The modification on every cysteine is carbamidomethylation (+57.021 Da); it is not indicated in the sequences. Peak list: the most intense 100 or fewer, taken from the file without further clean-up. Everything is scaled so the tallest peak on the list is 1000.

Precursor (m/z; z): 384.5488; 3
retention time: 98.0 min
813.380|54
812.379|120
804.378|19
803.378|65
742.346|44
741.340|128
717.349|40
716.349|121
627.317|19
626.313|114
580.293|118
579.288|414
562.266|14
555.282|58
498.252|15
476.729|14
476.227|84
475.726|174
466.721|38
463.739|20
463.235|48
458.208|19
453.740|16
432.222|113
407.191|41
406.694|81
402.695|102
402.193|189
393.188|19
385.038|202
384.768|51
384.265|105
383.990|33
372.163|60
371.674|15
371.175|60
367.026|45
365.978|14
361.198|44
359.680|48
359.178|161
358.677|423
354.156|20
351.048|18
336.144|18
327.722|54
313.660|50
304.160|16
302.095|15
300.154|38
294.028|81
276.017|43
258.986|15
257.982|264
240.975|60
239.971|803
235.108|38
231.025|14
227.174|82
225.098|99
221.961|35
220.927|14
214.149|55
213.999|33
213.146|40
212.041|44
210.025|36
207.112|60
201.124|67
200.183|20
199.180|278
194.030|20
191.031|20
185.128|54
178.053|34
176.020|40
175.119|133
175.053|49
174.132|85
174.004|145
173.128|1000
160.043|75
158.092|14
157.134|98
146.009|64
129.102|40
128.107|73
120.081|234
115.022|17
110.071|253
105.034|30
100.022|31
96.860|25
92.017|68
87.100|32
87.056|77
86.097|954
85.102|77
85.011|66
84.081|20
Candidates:
* LLLADAGHWR: near certain, 99%
Calculated mass: 1150.6247 Da
Precursor error: -0.1 ppm
Share of listed intensity explained: 27%
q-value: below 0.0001
Measured neutral mass: 1150.625 Da
Stretches of unproven order: none
Labelled peaks: 86.097 is L/I immonium; 87.100 is L/I immonium 13C; 110.071 is H immonium; 158.092 is y1-NH3; 175.119 is y1; 199.180 is a2; 200.183 is a2 13C; 227.174 is b2; 300.154 is int. LAD; 313.660 is y5++; 361.198 is y2; 371.175 is y6++; 371.674 is y6++ 13C; 406.694 is y7++; 463.235 is y8++; 463.739 is y8++ 13C; 498.252 is y3; 555.282 is y4; 626.313 is y5; 627.317 is y5 13C; 741.340 is y6; 742.346 is y6 13C; 812.379 is y7; 813.380 is y7 13C
Likely also present: SIFSHFQER/3 at m/z 384.19, with 201.124 is b2; 304.160 is y2; 432.222 is y3; 579.288 is y4; 716.349 is y5; 803.378 is y6

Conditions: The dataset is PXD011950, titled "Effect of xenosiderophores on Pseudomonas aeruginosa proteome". Species: Pseudomonas aeruginosa PAO1. Sample details: strain: PAO1; material: cell lysate; medium: iron-starvation medium. Digestion protease: trypsin. Mass spectrometer used: Q Exactive.